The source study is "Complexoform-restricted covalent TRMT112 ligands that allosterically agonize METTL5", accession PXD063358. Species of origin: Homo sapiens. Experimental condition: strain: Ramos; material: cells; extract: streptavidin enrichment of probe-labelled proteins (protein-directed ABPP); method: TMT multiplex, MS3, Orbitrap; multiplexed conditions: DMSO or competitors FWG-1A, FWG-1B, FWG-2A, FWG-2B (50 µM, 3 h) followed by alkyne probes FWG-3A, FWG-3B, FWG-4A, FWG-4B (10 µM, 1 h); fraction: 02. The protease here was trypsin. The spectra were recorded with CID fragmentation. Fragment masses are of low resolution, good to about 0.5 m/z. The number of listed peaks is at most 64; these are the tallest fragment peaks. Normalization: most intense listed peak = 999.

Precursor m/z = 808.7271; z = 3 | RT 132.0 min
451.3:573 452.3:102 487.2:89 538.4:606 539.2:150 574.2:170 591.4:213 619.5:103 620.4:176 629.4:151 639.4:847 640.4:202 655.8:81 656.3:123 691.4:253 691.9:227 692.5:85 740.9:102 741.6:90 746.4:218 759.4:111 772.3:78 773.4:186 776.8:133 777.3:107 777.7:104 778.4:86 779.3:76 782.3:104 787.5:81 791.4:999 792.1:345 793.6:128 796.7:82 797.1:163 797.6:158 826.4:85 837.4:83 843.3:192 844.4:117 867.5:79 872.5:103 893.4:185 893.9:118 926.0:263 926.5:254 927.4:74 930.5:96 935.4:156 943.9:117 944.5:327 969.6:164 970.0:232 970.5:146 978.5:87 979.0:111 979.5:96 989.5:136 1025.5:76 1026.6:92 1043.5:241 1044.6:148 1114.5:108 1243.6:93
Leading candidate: NNEESPTATVAEQGEDITSK[+304.2071] (high)
Mods: a TMTpro tag on K20 | Theoretical neutral mass: 2423.1624 Da | Precursor mass error: -1.2 ppm | Explained intensity: 55% | Species: Homo sapiens | Neutral mass: 2423.159 Da | Stretches of unproven order: N1-E4, P6-T7, Q13-E15, D16-I17
Interpreted peaks: 451.3 -> y1, 538.4 -> y2, 639.4 -> y3, 867.5 -> y5, 591.4 -> y8++, 691.4 -> y10++, 740.9 -> y11++, 791.4 -> y12++, 926.0 -> y15++, 970.0 -> y16++, 487.2 -> b4, 574.2 -> b5, 772.3 -> b7, 843.3 -> b8, 1043.5 -> b10, 1114.5 -> b11, 1243.6 -> b12, 893.4 -> b17++, 943.9 -> b18++, 979.5 -> y6-NH3, 978.5 -> b19-H2O++ or y6-H2O, 452.3 -> y1 13C, 539.2 -> y2 13C, 640.4 -> y3 13C, 844.4 -> b8 13C, 1044.6 -> b10 13C